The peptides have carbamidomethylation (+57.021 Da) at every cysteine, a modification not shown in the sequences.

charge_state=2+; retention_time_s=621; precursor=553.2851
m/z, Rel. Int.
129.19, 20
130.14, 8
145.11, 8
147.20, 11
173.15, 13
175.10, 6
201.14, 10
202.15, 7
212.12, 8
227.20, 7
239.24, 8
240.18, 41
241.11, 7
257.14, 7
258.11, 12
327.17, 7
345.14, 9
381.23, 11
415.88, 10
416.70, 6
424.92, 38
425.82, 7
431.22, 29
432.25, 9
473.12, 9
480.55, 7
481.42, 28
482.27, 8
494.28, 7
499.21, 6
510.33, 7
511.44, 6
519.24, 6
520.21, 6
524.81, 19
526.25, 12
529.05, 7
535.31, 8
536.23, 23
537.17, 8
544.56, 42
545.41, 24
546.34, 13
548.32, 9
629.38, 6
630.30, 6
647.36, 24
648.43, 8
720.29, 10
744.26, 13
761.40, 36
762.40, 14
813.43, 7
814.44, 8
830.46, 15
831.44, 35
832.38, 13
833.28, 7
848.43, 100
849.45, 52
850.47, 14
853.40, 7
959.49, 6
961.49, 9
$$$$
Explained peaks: y1 at 147.20, y3 at 431.22, y4 at 546.34, y5 at 647.36, y6 at 761.40, y6++ at 381.23, y7 at 848.43, y7++ at 424.92, y8 at 961.49, y8++ at 481.42, y9++ at 524.81, b2 at 145.11, b3 at 258.11, b4 at 345.14, b8 at 831.44, b9 at 959.49, y2-H2O at 257.14, y5-H2O at 629.38, y5-NH3 at 630.30, y7-H2O at 830.46, b3-H2O at 240.18, b4-H2O at 327.17, b8-H2O at 813.43, b8-NH3 at 814.44, parent-H2O++ at 544.56, y3 M+1 at 432.25, y5 M+1 at 648.43, y6 M+1 at 762.40, b8 M+1 at 832.38, y7 M+1 at 849.45
Hits: {"GSISNTDRQK": "high"}
Modifications: none
Elemental formula: C43H76N16O18
Calculated monoisotopic mass: 1104.5523 Da
Error: +3.0 ppm
Explained intensity: 66%
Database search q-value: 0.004
Specificity: one end was not made by the enzyme

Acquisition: Source organism: Sus scrofa domesticus. The sample: strain: Duroc; material: seminal plasma extracellular vesicles; method: nano-LC C18, Orbitrap Fusion Lumos, positive mode, data-dependent acquisition. Peptides were produced with trypsin as the protease. The peptide ions were fragmented by HCD. Expect fragment mass errors of up to 0.5 m/z.